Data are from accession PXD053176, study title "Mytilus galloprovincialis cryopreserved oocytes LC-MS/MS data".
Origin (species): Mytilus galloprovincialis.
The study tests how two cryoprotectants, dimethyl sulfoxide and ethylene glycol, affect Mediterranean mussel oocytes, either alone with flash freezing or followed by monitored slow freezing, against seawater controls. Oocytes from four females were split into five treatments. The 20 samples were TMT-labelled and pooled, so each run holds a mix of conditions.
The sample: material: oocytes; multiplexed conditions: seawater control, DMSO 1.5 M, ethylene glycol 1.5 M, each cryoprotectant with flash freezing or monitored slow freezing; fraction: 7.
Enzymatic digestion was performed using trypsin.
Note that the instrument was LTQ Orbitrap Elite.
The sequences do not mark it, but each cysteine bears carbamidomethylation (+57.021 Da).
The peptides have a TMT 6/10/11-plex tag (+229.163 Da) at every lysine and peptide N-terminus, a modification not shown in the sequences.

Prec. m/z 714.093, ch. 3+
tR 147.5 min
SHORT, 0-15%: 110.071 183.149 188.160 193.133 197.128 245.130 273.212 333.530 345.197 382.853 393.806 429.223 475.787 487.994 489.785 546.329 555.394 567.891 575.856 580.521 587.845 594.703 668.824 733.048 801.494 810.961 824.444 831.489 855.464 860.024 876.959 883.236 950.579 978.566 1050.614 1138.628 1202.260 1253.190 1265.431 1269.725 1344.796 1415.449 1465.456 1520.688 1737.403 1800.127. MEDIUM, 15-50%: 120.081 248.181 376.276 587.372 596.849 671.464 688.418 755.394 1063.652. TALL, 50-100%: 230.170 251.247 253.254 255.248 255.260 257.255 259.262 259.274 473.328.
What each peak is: y1 = 376.276, y2 = 473.328, y3 = 587.372, y4 = 688.418, y5 = 801.494, b1 = 345.197, b3 = 831.489, b4 = 978.566, b4++ = 489.785, b5++ = 546.329, b6++ = 596.849, b6-H2O++ = 587.845, imm F = 120.081, cleaved tag = 230.170
Interpretation: DKEFLTFLTNPK (confidence 0.99)
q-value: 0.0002
Protein: Uncharacterized protein (MGAL_10B026612, A0A8B6GEI5)
Position in protein: 269-280
Observed mass: 2139.257 Da